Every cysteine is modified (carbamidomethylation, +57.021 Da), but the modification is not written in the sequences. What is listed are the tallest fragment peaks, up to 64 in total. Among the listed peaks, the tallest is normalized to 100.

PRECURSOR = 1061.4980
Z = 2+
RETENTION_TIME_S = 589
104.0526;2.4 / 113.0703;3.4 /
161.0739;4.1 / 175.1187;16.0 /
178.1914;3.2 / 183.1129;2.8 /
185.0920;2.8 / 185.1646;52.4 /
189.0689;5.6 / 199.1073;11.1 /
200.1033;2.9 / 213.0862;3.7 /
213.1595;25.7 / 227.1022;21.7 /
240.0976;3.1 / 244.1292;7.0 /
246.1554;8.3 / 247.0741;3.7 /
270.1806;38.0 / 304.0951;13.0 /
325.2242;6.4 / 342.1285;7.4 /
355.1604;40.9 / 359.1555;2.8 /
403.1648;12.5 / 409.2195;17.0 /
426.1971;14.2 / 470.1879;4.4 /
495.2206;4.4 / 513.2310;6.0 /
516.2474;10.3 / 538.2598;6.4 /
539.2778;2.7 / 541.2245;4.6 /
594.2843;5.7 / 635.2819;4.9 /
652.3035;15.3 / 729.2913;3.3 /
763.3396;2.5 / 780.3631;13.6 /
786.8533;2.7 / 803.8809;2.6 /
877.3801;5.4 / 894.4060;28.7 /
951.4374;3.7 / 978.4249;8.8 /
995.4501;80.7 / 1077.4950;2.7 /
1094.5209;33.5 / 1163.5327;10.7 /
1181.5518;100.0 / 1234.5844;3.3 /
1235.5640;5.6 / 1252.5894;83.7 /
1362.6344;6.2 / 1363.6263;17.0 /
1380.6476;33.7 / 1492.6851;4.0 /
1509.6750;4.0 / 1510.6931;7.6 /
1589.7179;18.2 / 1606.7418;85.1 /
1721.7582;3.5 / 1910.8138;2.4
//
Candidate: LVGMDPEQASVTNQNEYAR
P(correct): 99%
PTMs: none
Molecular formula: C88H140N26O33S
Calculated mass: 2120.9797 Da
Precursor mass error: +0.8 ppm
Explained intensity: 92%
Backbone bonds with an ion: 16 of 18
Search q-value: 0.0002
Neutral mass: 2120.981 Da
Order not shown by the fragments: L1-V2, P6-E7
Identified fragments:
M immonium: 104.0526
internal GM-CO: 161.0739
y1: 175.1187
internal DP-CO: 185.0920
a2: 185.1646
internal GM: 189.0689
internal PE-CO: 199.1073
internal QA: 200.1033
internal DP: 213.0862
b2: 213.1595
internal PE: 227.1022
y2: 246.1554
internal MD: 247.0741
b3: 270.1806
internal GMD: 304.0951
internal DPE: 342.1285
internal PEQ: 355.1604
internal VGMD: 403.1648
y3: 409.2195
internal PEQA: 426.1971
internal DPEQ: 470.1879
internal PEQAS: 513.2310
b5: 516.2474
y4: 538.2598
y5-NH3: 635.2819
y5: 652.3035
y6-NH3: 763.3396
y6: 780.3631
y14^2+: 803.8809
y7-NH3: 877.3801
y7: 894.4060
y8-NH3: 978.4249
y8: 995.4501
y9-NH3: 1077.4950
y9: 1094.5209
y10-H2O: 1163.5327
y10: 1181.5518
y11-H2O: 1234.5844
y11-NH3: 1235.5640
y11: 1252.5894
y12-H2O: 1362.6344
y12-NH3: 1363.6263
y12: 1380.6476
y14-NH3: 1589.7179
y14: 1606.7418
y15: 1721.7582

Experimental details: Digestion of the proteins employed trypsin. Which instrument? Orbitrap Fusion Lumos.